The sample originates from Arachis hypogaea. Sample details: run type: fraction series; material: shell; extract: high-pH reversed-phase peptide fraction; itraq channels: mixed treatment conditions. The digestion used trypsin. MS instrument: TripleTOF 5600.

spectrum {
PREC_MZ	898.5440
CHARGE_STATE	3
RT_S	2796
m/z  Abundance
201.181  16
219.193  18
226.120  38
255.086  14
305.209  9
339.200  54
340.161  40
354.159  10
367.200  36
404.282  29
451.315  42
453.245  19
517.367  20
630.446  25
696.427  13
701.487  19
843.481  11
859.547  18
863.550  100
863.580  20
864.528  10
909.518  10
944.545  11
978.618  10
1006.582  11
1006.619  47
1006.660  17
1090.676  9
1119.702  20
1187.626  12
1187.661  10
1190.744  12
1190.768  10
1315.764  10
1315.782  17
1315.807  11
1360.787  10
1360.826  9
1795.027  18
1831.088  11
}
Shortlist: {"[+304.2054]-VIIATGFIASTPQNIPTTLK[+304.2054]": 0.99}
Calculated mass: 2692.5989 Da; Matched intensity: 59%; Measured neutral mass: 2692.610 Da
Assigned peaks:
m/z 226.120: int(PQ)
m/z 340.161: int(PQN)
m/z 404.282: b1
m/z 451.315: y1
m/z 453.245: int(PQNI)
m/z 517.367: b2
m/z 630.446: b3
m/z 701.487: b4
m/z 859.547: b6
m/z 863.550: y5
m/z 909.518: y14-NH3++
m/z 1006.619: b7
m/z 1090.676: y7
m/z 1119.702: b8
m/z 1190.744: b9
m/z 1315.782: y9
m/z 1360.826: b11-H2O
m/z 1831.088: b15